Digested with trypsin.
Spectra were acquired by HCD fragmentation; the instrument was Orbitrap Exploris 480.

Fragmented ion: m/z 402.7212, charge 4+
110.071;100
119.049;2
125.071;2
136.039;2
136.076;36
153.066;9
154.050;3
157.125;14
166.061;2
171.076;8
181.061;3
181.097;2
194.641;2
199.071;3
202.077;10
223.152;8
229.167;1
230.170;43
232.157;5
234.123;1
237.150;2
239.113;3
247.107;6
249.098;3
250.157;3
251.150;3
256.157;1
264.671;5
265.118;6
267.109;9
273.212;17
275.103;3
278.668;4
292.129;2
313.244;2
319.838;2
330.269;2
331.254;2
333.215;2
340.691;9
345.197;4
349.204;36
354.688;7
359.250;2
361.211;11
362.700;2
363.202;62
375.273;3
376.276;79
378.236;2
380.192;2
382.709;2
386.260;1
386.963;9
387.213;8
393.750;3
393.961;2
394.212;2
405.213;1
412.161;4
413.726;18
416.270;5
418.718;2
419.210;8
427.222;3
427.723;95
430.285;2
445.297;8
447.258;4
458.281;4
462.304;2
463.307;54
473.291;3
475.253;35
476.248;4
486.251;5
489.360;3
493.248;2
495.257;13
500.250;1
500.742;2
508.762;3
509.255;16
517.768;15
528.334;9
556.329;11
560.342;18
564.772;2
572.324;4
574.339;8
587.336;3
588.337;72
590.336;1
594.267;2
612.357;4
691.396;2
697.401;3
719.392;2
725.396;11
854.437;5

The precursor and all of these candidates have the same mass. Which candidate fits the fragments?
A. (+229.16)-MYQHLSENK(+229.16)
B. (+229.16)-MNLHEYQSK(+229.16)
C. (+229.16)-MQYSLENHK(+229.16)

(B)
Matched ions (b and y): 3 for A, 11 for B and 2 for C.

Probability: 99%
Fragment annotation: y1 (376.276) | y2 (463.307) | y2^2 (232.157) | b1 (361.211) | b2 (475.253) | b3 (588.337) | b4 (725.396) | b4^2 (363.202) | b5 (854.437) | b5^2 (427.723) | b6^2 (509.255) | y1-17 (359.250) | y2-18 (445.297) | y2-18^2 (223.152) | y3-17 (574.339) | b4-17^2 (354.688) | b5-18^2 (418.718) | b5-17^2 (419.210) | b6-18^2 (500.250) | b6-17^2 (500.742) | b7-17^2 (564.772) | a1 (333.215) | a2 (447.258) | a3 (560.342) | a4 (697.401) | int(HE-28) (239.113) | int(HE-18) (249.098) | int(LH) (251.150) | int(HE) (267.109) | int(YQ) (292.129) | int(LHE) (380.192) | imm(H) (110.071) | imm(Y) (136.076) | cleaved tag (230.170)